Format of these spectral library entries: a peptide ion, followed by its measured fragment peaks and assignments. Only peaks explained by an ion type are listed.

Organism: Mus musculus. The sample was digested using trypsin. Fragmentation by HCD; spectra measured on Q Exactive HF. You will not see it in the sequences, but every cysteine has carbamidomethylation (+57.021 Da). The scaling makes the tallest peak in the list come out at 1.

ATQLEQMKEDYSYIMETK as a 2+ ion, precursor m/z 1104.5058
* 248.1582: 1.000 y_2
* 129.1017: 0.872 y_1-H2O
* 508.2416: 0.855 y_4
* 136.0754: 0.661 imm. Y
* 283.1388: 0.623 b_3-H2O
* 301.1490: 0.532 b_3
* 543.2725: 0.516 b_5
* 147.1124: 0.502 y_1
* 1406.6273: 0.485 y_11
* 130.0861: 0.273 y_1-NH3
* 155.0811: 0.241 b_2-H2O
* 1278.5543: 0.228 y_10
* 359.1924: 0.223 y_3-H2O
* 784.3640: 0.185 b_7-H2O
* 414.2315: 0.176 b_4
* 621.3241: 0.160 y_5
* 377.1989: 0.140 y_3
* 802.3701: 0.130 b_7
How sure: almost certain, 99%

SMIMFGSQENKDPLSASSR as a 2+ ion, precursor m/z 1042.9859
* 717.3847: 1.000 y_7
* 332.1616: 0.516 b_3
* 219.0788: 0.474 b_2
* 1475.6985: 0.279 y_14
* 832.4163: 0.171 y_8
* 1622.7725: 0.168 y_15
* 1368.5818: 0.164 b_12
* 191.0844: 0.118 a_2
* 456.2410: 0.118 int(PLSAS)
* 1074.5537: 0.115 y_10
* 507.2539: 0.110 y_5
* 811.8884: 0.098 y_15 2+
* 463.2015: 0.094 b_4
* 1203.5900: 0.091 y_11
* 349.1812: 0.082 y_3
* 1418.6747: 0.080 y_13
* 1753.7904: 0.079 y_16
* 738.3525: 0.073 y_14 2+
* 877.3997: 0.068 y_16 2+
* 1331.6455: 0.066 y_12
* 1034.4795: 0.065 precursor-NH3 2+
* 175.1180: 0.064 y_1
* 245.1310: 0.054 int(MI)
* 420.2184: 0.035 y_4
* 709.8445: 0.033 y_13 2+
* 960.5028: 0.030 y_9
* 934.4543: 0.029 y_17 2+ iso1
* 1458.6812: 0.025 y_14-NH3
* 217.1357: 0.023 int(MI-CO)
* 933.9583: 0.022 y_17 2+
How sure: almost certain, 99%

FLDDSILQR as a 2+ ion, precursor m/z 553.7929
* 120.0804: 1.000 imm. F
* 233.1636: 0.400 a_2
* 846.4241: 0.304 y_7
* 175.1182: 0.206 y_1
* 616.3730: 0.142 y_5
* 731.3976: 0.115 y_6
* 201.1220: 0.094 int(SI)
* 261.1589: 0.073 b_2
* 959.5140: 0.053 y_8
* 158.0915: 0.027 y_1-NH3
* 242.1496: 0.026 int(LQ)
* 173.1275: 0.023 int(SI-CO)
* 183.1127: 0.021 int(SI-H2O)
* 399.2326: 0.019 y_3-NH3
* 229.1180: 0.018 int(LD)
* 529.3459: 0.016 y_4
* 416.2603: 0.016 y_3
How sure: almost certain, 98%

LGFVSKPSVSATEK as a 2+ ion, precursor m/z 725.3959
* 120.0806: 1.000 imm. F
* 818.4210: 0.781 y_8
* 129.1019: 0.686 y_1-H2O
* 318.1799: 0.534 b_3
* 1033.5491: 0.336 y_10
* 147.1124: 0.234 y_1
* 800.4085: 0.092 y_8-H2O
* 1132.6223: 0.090 y_11
* 946.5135: 0.081 y_9
* 377.2023: 0.078 y_3
* 258.1435: 0.072 y_2-H2O
* 535.2697: 0.065 y_5
* 171.1108: 0.062 b_2
* 130.0860: 0.061 y_1-NH3
* 1015.5400: 0.053 y_10-H2O
How sure: almost certain, 99%

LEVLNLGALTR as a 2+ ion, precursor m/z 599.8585
* 243.1329: 1.000 b_2
* 215.1379: 0.618 a_2
* 175.1181: 0.590 y_1
* 517.3068: 0.550 y_5
* 744.4327: 0.528 y_7
* 857.5213: 0.425 y_8
* 956.5867: 0.332 y_9
* 630.3901: 0.230 y_6
* 342.2014: 0.227 b_3
* 242.1479: 0.127 int(LGA)
* 371.2355: 0.067 y_3-H2O
* 158.0917: 0.060 y_1-NH3
* 276.1671: 0.051 y_2
* 327.2007: 0.047 int(VLN)
How sure: almost certain, 99%